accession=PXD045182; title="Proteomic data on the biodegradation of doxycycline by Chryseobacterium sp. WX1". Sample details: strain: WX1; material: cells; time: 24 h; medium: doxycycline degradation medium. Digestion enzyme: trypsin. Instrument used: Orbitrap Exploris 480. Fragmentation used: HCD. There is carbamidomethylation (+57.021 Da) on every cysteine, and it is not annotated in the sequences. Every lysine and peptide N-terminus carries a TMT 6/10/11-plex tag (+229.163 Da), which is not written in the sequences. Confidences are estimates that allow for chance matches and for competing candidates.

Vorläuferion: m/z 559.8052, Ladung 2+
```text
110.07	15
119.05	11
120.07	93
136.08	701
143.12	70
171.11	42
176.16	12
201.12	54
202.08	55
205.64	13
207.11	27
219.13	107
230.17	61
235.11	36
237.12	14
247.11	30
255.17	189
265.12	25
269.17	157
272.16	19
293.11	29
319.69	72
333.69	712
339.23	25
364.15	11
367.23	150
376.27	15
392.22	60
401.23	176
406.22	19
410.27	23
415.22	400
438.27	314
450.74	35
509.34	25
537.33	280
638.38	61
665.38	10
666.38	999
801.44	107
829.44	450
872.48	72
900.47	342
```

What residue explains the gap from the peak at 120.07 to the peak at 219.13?
Observed 99.06, residue mass 99.07, matched to valine (V).

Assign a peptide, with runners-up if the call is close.
HAVEYAVT, 99%

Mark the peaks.
110.07	immonium H
120.07	y1
136.08	immonium Y
143.12	internal AV-CO
171.11	internal AV
201.12	y2-H2O
207.11	internal YA-CO
219.13	y2
230.17	cleaved tag
235.11	internal YA
265.12	internal EY-CO
272.16	y3-H2O
293.11	internal EY
333.69	b4++
339.23	a1
364.15	internal EYA
367.23	b1
406.22	b5-H2O++
410.27	a2
415.22	b5++
438.27	b2
450.74	b6++
509.34	a3
537.33	b3
638.38	a4
666.38	b4
801.44	a5
829.44	b5
872.48	a6
900.47	b6